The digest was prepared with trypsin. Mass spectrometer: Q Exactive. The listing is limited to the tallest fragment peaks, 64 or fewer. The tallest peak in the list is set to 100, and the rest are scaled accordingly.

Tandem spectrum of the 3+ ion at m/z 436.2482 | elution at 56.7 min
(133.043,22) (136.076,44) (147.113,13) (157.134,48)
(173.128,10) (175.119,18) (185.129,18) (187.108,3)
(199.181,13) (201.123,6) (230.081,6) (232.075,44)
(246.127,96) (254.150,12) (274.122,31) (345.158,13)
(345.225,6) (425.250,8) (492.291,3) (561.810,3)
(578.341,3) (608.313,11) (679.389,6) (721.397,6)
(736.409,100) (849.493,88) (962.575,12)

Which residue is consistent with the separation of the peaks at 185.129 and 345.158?
Gap: 160.029 | Match: cysteine (C) with carbamidomethylation | Residue mass: 160.031

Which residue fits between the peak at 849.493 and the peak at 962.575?
A residue mass of 113.084, that of leucine or isoleucine (L/I), matches the observed gap of 113.082.

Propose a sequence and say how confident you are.
LAC[Carbamidomethyl]IIGTQFRK (near certain)

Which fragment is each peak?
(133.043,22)[Imm-C(cam)] (136.076,44)[n/a] (147.113,13)[y(1)] (157.134,48)[a(2)]
(173.128,10)[n/a] (175.119,18)[n/a] (185.129,18)[b(2)] (187.108,3)[n/a]
(199.181,13)[n/a] (201.123,6)[n/a] (230.081,6)[n/a] (232.075,44)[int AC[Carbamidomethyl]]
(246.127,96)[int C[Carbamidomethyl]I-CO] (254.150,12)[n/a] (274.122,31)[int C[Carbamidomethyl]I] (345.158,13)[b(3)]
(345.225,6)[n/a] (425.250,8)[y(7)²⁺] (492.291,3)[n/a] (561.810,3)[y(9)²⁺]
(578.341,3)[y(4)] (608.313,11)[n/a] (679.389,6)[y(5)] (721.397,6)[n/a]
(736.409,100)[y(6)] (849.493,88)[y(7)] (962.575,12)[y(8)]

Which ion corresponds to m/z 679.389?
It is y(5) at m/z 679.389: the last 5 residues (TQFRK), charge 1+.

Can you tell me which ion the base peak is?
You are looking at y(6) at m/z 736.409, which corresponds to the last 6 residues (GTQFRK), charge 1+.